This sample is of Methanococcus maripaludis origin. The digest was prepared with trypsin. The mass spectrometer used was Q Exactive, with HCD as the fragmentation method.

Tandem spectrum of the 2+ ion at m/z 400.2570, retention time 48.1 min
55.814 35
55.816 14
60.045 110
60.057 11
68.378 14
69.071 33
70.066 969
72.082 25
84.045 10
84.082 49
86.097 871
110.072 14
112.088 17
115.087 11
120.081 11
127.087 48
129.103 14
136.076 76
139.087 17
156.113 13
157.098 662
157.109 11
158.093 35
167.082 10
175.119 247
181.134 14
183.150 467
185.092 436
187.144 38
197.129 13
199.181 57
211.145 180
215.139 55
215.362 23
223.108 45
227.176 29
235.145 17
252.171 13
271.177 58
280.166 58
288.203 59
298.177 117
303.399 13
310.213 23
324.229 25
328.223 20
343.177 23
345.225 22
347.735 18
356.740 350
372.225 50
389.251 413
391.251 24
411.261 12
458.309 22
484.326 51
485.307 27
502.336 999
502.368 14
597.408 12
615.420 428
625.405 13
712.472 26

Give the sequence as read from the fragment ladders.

The precursor ion at m/z 400.2570 carries charge 2+, so its neutral mass is 798.499 Da.

y ions, from the C-terminus, starting at water plus a proton (19.018):
y1 175.119: +156.101 = R
y2 288.203: +113.084 = L/I
y3 389.251: +101.048 = T
y4 502.336: +113.085 = L/I
y5 615.420: +113.084 = L/I
y6 712.472: +97.052 = P
From the last y ion to the intact peptide (MH+): 87.03 = S

Series: b; read from: N-terminus; start: a proton (1.007):
b2 185.092: +184.085 = maybe P + S; order not shown
b3 298.177: +113.085 = L/I
b4 411.261: +113.084 = L/I
The last b ion falls 370.24 short of MH+ minus water, which corresponds to a gap (residues unknown)

The match is SPILTLR (calculated mass 798.496 Da). These steps cannot tell L from I.

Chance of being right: 0.99
Peak labels: 502.34 -> y4, 70.07 -> imm. P, 86.10 -> imm. L/I, 157.10 -> a2, 183.15 -> int. PI-CO, 185.09 -> b2, 615.42 -> y5, 389.25 -> y3, 356.74 -> y6²⁺, 175.12 -> y1, 211.15 -> int. PI, 298.18 -> b3, 60.05 -> a1, 288.20 -> y2, 280.17 -> b3-H2O, 271.18 -> y2-NH3, 199.18 -> int. IL-CO, 215.14 -> int. LT, 484.33 -> y4-H2O, 372.23 -> y3-NH3, 187.14 -> int. LT-CO, 158.09 -> y1-NH3, 227.18 -> int. IL, 485.31 -> y4-NH3, 712.47 -> y6, 324.23 -> int. PIL, 391.25 -> p-H2O²⁺, 310.21 -> int. ILT-H2O, 328.22 -> int. ILT, 347.74 -> y6-H2O²⁺, 112.09 -> imm. R-NH3, 197.13 -> int. LT-H2O, 411.26 -> b4, 597.41 -> y5-H2O, 157.11 -> y1-H2O, 167.08 -> b2-H2O